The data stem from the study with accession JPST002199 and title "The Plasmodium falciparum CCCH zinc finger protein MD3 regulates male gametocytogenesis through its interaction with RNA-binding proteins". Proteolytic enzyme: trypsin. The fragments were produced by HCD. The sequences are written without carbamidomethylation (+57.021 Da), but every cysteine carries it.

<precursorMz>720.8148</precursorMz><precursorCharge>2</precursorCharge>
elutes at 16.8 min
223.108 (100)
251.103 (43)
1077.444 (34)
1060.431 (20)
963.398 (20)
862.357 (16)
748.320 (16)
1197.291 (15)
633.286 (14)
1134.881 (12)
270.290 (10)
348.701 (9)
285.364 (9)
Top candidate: SYINTNDDENQK, probability 99%
PTMs: none | Precursor error: -1.0 ppm | Order not fixed by the main ion series: S1-Y2, D8-K12
Ion assignments: a2 at 223.108; b2 at 251.103; y5 at 633.286; y6 at 748.320; y7 at 862.357; y8 at 963.398; y9-NH3 at 1060.431; y9 at 1077.444